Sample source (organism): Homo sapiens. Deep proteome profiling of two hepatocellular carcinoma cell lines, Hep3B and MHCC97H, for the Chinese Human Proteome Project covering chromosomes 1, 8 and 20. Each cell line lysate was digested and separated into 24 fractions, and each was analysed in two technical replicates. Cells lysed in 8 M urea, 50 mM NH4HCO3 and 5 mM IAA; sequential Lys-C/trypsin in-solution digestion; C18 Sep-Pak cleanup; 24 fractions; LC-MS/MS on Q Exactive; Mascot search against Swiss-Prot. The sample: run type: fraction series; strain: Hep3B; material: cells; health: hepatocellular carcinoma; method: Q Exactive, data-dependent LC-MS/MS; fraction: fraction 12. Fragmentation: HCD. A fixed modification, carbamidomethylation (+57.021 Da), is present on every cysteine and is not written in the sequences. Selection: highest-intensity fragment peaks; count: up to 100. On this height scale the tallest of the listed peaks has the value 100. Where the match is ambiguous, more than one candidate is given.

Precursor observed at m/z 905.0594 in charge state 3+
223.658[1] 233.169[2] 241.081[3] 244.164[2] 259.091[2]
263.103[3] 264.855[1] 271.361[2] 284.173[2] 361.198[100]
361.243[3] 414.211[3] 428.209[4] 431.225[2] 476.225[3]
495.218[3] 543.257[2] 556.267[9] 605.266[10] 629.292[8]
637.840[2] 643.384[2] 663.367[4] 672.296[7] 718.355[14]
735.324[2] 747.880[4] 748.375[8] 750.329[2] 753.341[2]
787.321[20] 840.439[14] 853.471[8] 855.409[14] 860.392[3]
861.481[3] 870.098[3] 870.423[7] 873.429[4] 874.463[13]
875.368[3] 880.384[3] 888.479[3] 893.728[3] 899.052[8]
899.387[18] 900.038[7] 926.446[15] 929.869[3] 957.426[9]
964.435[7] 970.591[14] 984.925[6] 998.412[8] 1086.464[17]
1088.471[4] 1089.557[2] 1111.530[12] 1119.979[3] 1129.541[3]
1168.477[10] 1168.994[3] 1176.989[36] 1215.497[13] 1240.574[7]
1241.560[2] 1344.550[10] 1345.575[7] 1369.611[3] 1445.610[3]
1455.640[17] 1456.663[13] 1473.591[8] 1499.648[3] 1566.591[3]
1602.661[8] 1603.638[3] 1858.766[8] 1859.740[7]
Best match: RGAEEEDLGEEEEEGQAHLEDWR
P(correct): 99%
Competing matches: n/a
Share of listed intensity explained: 63%
Protein: Capping protein-inhibiting regulator of actin dynamics (CRACD, Q6ZU35)
Residues: 394-416
Residues whose order the peaks leave open: R1-E4, L8-G9, G15-Q16, W22-R23
Ion assignments: 241.081 -> internal-EE-H2O | 259.091 -> internal-EE | 361.198 -> y2 | 414.211 -> b4 | 428.209 -> y6(2+) | 476.225 -> y3 | 495.218 -> internal-HLED | 543.257 -> b5 | 556.267 -> y9(2+) | 605.266 -> y4 | 672.296 -> b6 | 718.355 -> y5 | 787.321 -> b7 | 855.409 -> y6 | 899.052 -> prec-H2O(3+) | 899.387 -> prec-NH3(3+) | 926.446 -> y7 | 929.869 -> b17(2+) | 957.426 -> b9 | 998.412 -> b18(2+) | 1086.464 -> b10 | 1111.530 -> y9 | 1168.477 -> b21-NH3(2+) | 1176.989 -> b21(2+) | 1215.497 -> b11 | 1240.574 -> y10 | 1344.550 -> b12 | 1369.611 -> y11 | 1445.610 -> a13 | 1473.591 -> b13 | 1602.661 -> b14 | 1858.766 -> b17